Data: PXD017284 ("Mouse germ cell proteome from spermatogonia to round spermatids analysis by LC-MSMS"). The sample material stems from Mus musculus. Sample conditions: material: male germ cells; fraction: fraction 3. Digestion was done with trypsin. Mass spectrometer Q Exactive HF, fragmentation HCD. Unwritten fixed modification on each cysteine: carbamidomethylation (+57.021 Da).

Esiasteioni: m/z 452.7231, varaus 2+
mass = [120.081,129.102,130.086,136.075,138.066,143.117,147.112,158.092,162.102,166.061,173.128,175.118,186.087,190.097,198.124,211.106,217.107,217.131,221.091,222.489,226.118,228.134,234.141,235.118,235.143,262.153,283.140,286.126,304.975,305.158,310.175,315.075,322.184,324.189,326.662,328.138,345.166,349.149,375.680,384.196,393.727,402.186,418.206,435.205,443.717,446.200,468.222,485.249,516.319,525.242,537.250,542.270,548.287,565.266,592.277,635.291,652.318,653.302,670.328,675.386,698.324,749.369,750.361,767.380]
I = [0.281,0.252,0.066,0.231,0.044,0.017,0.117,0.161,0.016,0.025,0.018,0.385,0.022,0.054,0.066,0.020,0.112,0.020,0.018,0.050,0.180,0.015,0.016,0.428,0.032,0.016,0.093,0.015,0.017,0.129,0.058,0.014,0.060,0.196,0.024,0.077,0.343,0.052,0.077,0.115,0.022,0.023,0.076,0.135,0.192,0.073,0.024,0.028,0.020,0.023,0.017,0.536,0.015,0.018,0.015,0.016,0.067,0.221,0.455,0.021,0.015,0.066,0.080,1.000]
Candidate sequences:
  HPQGYFR (very high)
Mass error: -3.9 ppm; Matched intensity: 76%; Cleavages seen: 6 of 6; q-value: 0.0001; Precursor neutral mass: 903.432 Da; Residues the ladder does not order: none
Peak identities: 175.118 y1, 322.184 y2, 485.249 y3, 542.270 y4, 670.328 y5, 767.380 y6, 384.196 y6²⁺, 235.118 b2, 158.092 y1-NH3, 305.158 y2-NH3, 468.222 y3-NH3, 525.242 y4-NH3, 653.302 y5-NH3, 750.361 y6-NH3, 375.680 y6-NH3²⁺, 217.107 b2-H2O, 345.166 b3-H2O, 402.186 b4-H2O, 443.717 p-H2O²⁺, 186.087 internal QG, 198.124 internal PQ-CO, 221.091 internal GY, 226.118 internal PQ, 283.140 internal PQG, 349.149 internal QGY, 446.200 internal PQGY, 120.081 imm(F), 136.075 imm(Y)